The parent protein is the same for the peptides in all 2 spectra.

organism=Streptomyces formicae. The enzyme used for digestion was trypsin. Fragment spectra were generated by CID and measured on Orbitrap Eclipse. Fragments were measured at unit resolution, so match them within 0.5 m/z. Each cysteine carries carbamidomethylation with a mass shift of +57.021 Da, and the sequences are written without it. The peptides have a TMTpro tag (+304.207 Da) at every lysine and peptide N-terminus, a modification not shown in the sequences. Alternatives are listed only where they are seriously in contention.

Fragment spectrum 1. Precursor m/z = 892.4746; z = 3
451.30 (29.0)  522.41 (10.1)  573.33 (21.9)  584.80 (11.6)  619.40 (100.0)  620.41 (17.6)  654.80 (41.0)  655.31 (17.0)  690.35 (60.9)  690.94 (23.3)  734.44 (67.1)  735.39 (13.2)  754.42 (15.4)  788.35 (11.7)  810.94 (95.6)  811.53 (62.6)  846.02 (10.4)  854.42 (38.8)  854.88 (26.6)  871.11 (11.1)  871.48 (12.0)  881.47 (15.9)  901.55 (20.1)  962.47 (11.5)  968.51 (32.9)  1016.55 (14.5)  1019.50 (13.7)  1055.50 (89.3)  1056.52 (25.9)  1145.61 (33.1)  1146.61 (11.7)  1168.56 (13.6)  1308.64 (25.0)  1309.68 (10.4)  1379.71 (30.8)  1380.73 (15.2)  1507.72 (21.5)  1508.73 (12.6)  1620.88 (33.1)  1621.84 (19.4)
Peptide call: LEQLLDEYAQISSM(ox)DPAK
Chance of being right: 0.99
Explained peaks: y(1) = 451.30 | y(2) = 522.41 | b(7) 2+ = 573.33 | y(8) 2+ = 584.80 | y(3) = 619.40 | y(3) iso1 = 620.41 | b(8) 2+ = 654.80 | b(9) 2+ = 690.35 | y(4) = 734.44 | y(4) iso1 = 735.39 | b(10) 2+ = 754.42 | b(4) = 788.35 | b(11) 2+ = 810.94 | b(12) 2+ = 854.42 | y(5) = 881.47 | b(5) = 901.55 | b(14)-H2O 2+ = 962.47 | y(6) = 968.51 | b(6) = 1016.55 | y(7) = 1055.50 | y(7) iso1 = 1056.52 | b(7) = 1145.61 | b(7) iso1 = 1146.61 | y(8) = 1168.56 | b(8) = 1308.64 | b(8) iso1 = 1309.68 | b(9) = 1379.71 | b(9) iso1 = 1380.73 | b(10) = 1507.72 | b(10) iso1 = 1508.73 | b(11) = 1620.88 | b(11) iso1 = 1621.84

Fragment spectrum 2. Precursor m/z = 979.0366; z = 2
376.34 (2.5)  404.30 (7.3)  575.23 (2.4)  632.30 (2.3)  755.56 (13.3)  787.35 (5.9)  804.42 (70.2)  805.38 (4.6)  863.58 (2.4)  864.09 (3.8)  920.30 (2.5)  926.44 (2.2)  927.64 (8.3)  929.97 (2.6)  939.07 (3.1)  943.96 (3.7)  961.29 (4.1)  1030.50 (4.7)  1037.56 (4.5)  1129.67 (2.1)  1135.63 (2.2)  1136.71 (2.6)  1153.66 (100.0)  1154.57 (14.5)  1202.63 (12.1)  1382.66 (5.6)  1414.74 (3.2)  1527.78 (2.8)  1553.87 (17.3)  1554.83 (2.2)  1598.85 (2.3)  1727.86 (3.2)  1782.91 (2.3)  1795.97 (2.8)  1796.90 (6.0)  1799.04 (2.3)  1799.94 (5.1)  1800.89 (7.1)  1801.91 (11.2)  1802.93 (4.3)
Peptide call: VGNGGDPEGDIVLAALR
Chance of being right: 0.99
Explained peaks: a(1) = 376.34 | b(1) = 404.30 | b(3) = 575.23 | b(4) = 632.30 | y(7) = 755.56 | b(6)-NH3 = 787.35 | b(6) = 804.42 | b(6) iso1 = 805.38 | y(9) = 927.64 | b(8) = 1030.50 | y(11)-H2O = 1135.63 | y(11)-NH3 = 1136.71 | y(11) = 1153.66 | y(11) iso1 = 1154.57 | b(10) = 1202.63 | y(14) = 1382.66 | b(12) = 1414.74 | b(13) = 1527.78 | y(16) = 1553.87 | y(16) iso1 = 1554.83 | b(14) = 1598.85 | b(16) = 1782.91

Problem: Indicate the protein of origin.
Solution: CobN component of cobalt chelatase involved in B12 biosynthesis (KY5_6081c, A0A291QHA5).

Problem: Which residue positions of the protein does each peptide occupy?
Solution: VGNGGDPEGDIVLAALR (518-534), LEQLLDEYAQISSMDPAK (665-682).

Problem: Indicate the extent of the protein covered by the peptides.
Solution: 3% (35 of 1266 residues).